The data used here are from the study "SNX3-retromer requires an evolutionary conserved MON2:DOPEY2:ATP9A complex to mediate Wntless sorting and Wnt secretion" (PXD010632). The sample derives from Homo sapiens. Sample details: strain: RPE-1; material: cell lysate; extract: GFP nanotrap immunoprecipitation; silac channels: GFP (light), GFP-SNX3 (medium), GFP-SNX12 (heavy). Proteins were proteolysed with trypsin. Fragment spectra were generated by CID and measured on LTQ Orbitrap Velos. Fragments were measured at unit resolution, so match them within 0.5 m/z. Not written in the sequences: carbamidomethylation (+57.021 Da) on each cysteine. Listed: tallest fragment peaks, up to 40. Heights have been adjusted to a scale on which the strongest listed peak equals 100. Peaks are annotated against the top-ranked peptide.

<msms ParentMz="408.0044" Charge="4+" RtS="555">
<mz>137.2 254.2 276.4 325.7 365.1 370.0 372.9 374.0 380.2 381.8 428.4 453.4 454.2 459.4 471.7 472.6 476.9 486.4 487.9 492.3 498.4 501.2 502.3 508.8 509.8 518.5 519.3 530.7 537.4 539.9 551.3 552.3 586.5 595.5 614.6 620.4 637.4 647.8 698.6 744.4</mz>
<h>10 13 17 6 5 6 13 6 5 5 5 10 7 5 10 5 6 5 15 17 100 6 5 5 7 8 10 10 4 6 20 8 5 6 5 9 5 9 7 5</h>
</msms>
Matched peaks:
254.2 → y2
551.3 → y5
276.4 → y5²⁺
744.4 → y7
372.9 → y7²⁺
487.9 → y9²⁺
647.8 → y12²⁺
698.6 → y13²⁺
498.4 → y14³⁺
519.3 → b5
471.7 → b9²⁺
539.9 → b10²⁺
137.2 → y1-H2O
637.4 → b6-H2O
530.7 → b10-H2O²⁺
492.3 → b14³⁺ or y14-H2O³⁺
552.3 → y5 M+1
Plausible peptides:
1) K(+8.01)PTAIK(+8.01)TEGK(+8.01)PAEVK(+8.01) | 99%
PTMs: a heavy SILAC label on K1, a heavy SILAC label on K6, a heavy SILAC label on K10 and a heavy SILAC label on K15
Elemental formula: C47[13C]24H125N11[15N]8O22
Monoisotopic mass: 1627.9815 Da
Error: +4.3 ppm
Backbone bonds with an ion: 9 of 14
Organism: Homo sapiens